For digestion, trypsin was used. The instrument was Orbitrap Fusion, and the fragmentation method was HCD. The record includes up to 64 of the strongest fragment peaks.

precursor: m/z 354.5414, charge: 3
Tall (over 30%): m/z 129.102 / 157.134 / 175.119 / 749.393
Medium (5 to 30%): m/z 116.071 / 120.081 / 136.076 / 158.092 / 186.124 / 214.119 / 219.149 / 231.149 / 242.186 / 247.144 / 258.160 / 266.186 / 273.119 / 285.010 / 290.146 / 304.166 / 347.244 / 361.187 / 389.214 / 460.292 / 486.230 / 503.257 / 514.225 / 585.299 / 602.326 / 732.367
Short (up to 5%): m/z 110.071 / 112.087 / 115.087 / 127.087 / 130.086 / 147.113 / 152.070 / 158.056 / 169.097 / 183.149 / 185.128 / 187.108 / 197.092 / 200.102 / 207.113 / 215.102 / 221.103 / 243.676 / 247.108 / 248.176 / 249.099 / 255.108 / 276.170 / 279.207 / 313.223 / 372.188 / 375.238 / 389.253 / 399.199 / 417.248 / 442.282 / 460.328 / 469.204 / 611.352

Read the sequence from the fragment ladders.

Precursor m/z 354.5414, charge 3+, neutral mass 1060.602 Da.

y ladder as read from the C-terminus, with water plus a proton (19.018) as the base:
y1 175.119: +156.101 = R
y2 290.146: +115.027 = D
y3 389.214: +99.068 = V
y4 503.257: +114.043 = N
y5 602.326: +99.069 = V
y6 749.393: +147.067 = F
The whole peptide (MH+) lies 312.22 above the last y ion, matching a mass that would fit R + R

b series (read from the N-terminus; start 1.007, a proton):
b2 185.128: +184.121 = a gap that could be A + L/I
b3 313.223: +128.095 = K
b4 460.292: +147.069 = F

Together the steps give [184.121 Da]KFVNVDR, with each open stretch written as its mass.

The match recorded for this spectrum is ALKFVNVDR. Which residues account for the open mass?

AL weighs 184.121, for the gap of 184.121.
The peptide's calculated mass is 1060.603 Da.

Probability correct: 99%
Peak assignments: y1 175.12; y2 290.15; y3 389.21; y4 503.26; y5 602.33; y6 749.39; b2 185.13; b3 313.22; b4 460.29; y1-NH3 158.09; y2-NH3 273.12; y3-NH3 372.19; y4-NH3 486.23; y5-NH3 585.30; y6-NH3 732.37; b4-H2O 442.28; a2 157.13; internal VN-CO 186.12; internal VD-CO 187.11; internal VN 214.12; internal VD 215.10; internal FV-CO 219.15; internal LK 242.19; internal FV 247.14; internal KF-CO 248.18; internal KF 276.17; internal FVN 361.19; internal KFV 375.24; internal LKF 389.25; imm R-NH3 112.09; imm F 120.08